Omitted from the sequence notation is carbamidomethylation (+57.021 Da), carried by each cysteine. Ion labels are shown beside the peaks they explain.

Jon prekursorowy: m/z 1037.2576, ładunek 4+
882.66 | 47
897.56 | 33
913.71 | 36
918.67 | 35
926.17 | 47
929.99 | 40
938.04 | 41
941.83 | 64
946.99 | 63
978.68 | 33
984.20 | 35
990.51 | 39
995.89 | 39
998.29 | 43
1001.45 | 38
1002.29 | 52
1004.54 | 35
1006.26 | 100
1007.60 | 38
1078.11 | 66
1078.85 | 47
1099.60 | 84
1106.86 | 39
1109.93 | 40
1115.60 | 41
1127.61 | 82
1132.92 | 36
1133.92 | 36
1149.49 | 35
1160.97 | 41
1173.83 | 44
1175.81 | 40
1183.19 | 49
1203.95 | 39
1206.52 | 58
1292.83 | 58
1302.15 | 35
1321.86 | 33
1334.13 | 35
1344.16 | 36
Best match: unidentified
Precursor neutral mass: 4145.001 Da

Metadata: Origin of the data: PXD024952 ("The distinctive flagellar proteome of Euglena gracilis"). Sample organism: Euglena gracilis. Proteomic study of the flagella and pellicle of the photosynthetic protist Euglena gracilis. Isolated flagellar and pellicle fractions were each compared with whole cell lysate, three replicates each, to find proteins enriched in each fraction. Flagella released by ethanol treatment and collected by differential centrifugation; pellicle isolated by sonication and sucrose gradient; whole cell lysate by sonication. Short in-gel SDS-PAGE with tryptic digest; nano LC-MS/MS on Orbitrap Velos Pro. Recorded for this sample: strain: Z1; medium: Hutner's medium; material: flagellar fraction. Digestion protease: trypsin. Recorded with CID fragmentation (instrument: LTQ Orbitrap Velos). Fragment m/z values are accurate only to about 0.5.